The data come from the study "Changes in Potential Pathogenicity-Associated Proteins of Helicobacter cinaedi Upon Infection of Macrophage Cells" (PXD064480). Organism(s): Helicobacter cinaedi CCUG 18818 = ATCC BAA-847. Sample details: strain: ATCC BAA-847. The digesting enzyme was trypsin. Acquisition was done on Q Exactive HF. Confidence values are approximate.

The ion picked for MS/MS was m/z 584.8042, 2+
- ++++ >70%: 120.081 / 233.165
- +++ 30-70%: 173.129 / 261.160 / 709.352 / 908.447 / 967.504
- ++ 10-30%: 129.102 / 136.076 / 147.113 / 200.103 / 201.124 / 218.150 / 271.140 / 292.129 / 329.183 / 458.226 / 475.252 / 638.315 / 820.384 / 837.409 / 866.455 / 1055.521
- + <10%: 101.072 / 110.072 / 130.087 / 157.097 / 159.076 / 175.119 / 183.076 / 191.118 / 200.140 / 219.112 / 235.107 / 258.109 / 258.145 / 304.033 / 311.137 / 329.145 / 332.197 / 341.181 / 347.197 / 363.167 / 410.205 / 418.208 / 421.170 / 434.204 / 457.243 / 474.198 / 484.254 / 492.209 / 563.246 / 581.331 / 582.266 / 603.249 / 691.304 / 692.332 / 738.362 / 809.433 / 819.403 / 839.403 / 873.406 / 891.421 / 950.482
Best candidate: LFAQAYQEAK
Chance of being right: 99%
Close rivals: none close
Mods: none
Elemental formula: C54H81N13O16
Precursor mass error: +1.2 ppm
Matched intensity: 78%
Cleavages seen: 8 of 9
From protein: Tetratricopeptide repeat protein (HCCG_01003, A0ABN0BA97)
Residues whose order the peaks leave open: Q7-E8
Peak identities: 101.07 Q immonium, 120.08 F immonium, 129.10 y1-H2O, 130.09 y1-NH3, 136.08 Y immonium, 147.11 y1, 191.12 internal-FA-CO, 200.10 internal-AQ, 200.14 y2-H2O, 201.12 y2-NH3, 218.15 y2, 219.11 internal-FA, 233.17 a2, 235.11 internal-AY, 258.11 internal-QE, 261.16 b2, 271.14 internal-AQA, 292.13 internal-YQ, 311.14 internal-QEA-H2O, 329.15 internal-QEA, 329.18 y3-H2O, 332.20 b3, 363.17 internal-QAY, 410.21 y7-H2O 2+, 418.21 internal-FAQA, 421.17 internal-YQE, 434.20 internal-AQAY, 457.24 y4-H2O, 458.23 y4-NH3, 475.25 y4, 492.21 internal-AYQE, 638.32 y5, 692.33 y6-NH3, 709.35 y6, 819.40 y7-H2O, 820.38 y7-NH3, 837.41 y7, 891.42 y8-NH3, 908.45 y8, 1055.52 y9